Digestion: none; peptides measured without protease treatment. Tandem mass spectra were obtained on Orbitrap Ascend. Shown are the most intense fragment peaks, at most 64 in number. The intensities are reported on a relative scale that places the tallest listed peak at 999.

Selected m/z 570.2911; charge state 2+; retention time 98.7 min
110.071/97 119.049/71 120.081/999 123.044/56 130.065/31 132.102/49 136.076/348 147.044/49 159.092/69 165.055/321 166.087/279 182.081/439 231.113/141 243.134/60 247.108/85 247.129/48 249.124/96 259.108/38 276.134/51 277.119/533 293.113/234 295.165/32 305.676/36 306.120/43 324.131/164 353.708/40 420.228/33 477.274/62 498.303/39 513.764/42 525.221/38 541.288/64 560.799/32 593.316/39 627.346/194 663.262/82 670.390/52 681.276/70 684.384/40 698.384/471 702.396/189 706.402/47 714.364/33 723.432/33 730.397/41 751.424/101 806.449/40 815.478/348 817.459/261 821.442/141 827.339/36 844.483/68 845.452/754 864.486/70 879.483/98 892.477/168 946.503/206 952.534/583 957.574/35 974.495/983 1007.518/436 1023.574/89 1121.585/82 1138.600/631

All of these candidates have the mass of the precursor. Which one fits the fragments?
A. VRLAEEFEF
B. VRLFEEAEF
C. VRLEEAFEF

Select C (VRLEEAFEF).

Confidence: 98%
Ion assignments: 166.087 = y1+, 498.303 = b4+, 627.346 = b5+, 698.384 = b6+, 845.452 = b7+, 974.495 = b8+, 277.119 = y2-H2O+, 670.390 = a6+, 817.459 = a7+, 946.503 = a8+, 120.081 = imm. F
Another precursor seems to contribute: DAHIRLWDL (2+, m/z 569.81): 132.102 = y1+, 247.129 = y2+, 324.131 = b3+, 593.316 = b5+, 702.396 = y5+, 706.402 = b6+, 815.478 = y6+, 892.477 = b7+, 952.534 = y7+, 1023.574 = y8+